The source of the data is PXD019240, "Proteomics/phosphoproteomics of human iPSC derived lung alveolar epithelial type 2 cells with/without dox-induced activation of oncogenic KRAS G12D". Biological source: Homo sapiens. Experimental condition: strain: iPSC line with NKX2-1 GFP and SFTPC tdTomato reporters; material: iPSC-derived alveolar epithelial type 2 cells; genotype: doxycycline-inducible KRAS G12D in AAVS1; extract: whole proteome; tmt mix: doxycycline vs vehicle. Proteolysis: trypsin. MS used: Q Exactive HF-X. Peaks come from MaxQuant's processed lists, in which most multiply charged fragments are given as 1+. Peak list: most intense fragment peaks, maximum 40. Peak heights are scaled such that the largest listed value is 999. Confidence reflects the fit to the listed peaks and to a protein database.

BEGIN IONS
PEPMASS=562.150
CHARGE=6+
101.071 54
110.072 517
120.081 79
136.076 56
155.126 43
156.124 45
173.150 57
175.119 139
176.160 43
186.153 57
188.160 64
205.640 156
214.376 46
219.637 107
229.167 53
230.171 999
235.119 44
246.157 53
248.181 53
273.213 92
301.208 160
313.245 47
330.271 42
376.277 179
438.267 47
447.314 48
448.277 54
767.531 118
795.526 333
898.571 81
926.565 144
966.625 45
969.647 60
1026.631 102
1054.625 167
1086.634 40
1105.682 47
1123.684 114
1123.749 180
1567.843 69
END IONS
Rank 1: (+229.16)-AHK(+229.16)MQLPSAAGLHPTGHQSK(+229.16)EELGR (confidence 0.90)
Mods: a TMT 6/10/11-plex tag on the N-terminus, a TMT 6/10/11-plex tag on K3 and a TMT 6/10/11-plex tag on K20
Calculated mass: 3366.8551 Da
Matched intensity: 65%
Protein match: Ribosome biogenesis regulatory protein homolog (RRS1, Q15050)
Position in protein: 196-220
Protein's organism: Homo sapiens
Peak identities: [(101.071, "imm(Q)"), (110.072, "imm(H)"), (175.119, "y1"), (219.637, "b2^2+"), (230.171, "tag ion"), (273.213, "a1"), (301.208, "b1"), (438.267, "b2"), (767.531, "a3"), (795.526, "b3"), (898.571, "a4"), (926.565, "b4"), (1026.631, "a5"), (1054.625, "b5"), (1567.843, "y12")]